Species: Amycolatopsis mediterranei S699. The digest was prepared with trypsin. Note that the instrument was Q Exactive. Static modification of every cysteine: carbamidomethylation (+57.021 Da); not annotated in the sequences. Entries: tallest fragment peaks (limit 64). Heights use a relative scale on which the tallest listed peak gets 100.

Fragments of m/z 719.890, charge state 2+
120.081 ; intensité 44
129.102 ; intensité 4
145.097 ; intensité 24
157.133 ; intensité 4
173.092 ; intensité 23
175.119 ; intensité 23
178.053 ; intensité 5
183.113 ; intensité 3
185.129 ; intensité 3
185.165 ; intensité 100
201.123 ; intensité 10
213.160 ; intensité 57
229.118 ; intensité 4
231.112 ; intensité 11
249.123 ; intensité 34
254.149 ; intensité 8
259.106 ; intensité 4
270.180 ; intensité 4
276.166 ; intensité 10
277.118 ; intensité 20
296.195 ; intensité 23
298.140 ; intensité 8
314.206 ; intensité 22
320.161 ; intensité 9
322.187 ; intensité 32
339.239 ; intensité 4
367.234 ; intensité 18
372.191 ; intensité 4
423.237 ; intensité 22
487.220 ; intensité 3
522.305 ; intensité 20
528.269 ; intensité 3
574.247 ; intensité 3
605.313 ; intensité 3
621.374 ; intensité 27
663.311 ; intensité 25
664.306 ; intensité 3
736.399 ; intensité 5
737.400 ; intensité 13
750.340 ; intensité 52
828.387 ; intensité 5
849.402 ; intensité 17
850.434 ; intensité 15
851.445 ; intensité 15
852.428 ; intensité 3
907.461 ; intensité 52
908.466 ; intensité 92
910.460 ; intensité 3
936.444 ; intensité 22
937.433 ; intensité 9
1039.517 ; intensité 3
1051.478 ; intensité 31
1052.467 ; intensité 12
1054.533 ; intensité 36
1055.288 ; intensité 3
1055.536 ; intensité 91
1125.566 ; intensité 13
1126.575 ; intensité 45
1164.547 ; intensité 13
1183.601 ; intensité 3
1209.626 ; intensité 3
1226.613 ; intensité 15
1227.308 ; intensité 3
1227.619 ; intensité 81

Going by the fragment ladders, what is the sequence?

Taking the precursor at m/z 719.890 with its charge of 2+, we get a neutral mass of 1437.765 Da.

y series, C-terminal end first, starting from the mass of water plus a proton (19.018):
y1 175.119: +156.101 = R
y2 276.166: +101.047 = T
y3 423.237: +147.071 = F
y4 522.305: +99.068 = V
y5 621.374: +99.069 = V
y6 736.399: +115.025 = D
y7 850.434: +114.035 = N
y8 907.461: +57.027 = G
y9 1054.533: +147.072 = F
y10 1125.566: +71.033 = A
y11 1226.613: +101.047 = T
Last y -> MH+ (whole peptide): 212.16 = a gap that may be L/I + V (this step gives no order)

In the b series, reading runs from the N-terminus and begins at a proton (1.007):
b2 213.160: +212.153 = a gap that may be L/I + V (this step gives no order)
b3 314.206: +101.046 = T

Result: (212.153 Da)TAFGNDVVFTR, incomplete where a mass is shown.

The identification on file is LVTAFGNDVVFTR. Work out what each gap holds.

212.153: LV, 212.152 by calculation
Its calculated mass is 1437.762 Da, and the precursor gives 1437.765.

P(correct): 99%
Identified fragments: 120.08 (imm(F)), 175.12 (y1), 185.17 (a2), 213.16 (b2), 276.17 (y2), 296.20 (b3-H2O), 314.21 (b3), 320.16 (TAF internal), 367.23 (b4-H2O), 423.24 (y3), 522.31 (y4), 621.37 (y5), 736.40 (y6), 850.43 (y7), 907.46 (y8), 1054.53 (y9), 1125.57 (y10), 1226.61 (y11)
Likely also present: EFLDSVSPEDFR, 2+, precursor 720.84. Ions: 277.12 (b2), 322.19 (y2), 663.31 (y5), 750.34 (y6), 936.44 (y8), 1164.55 (y10)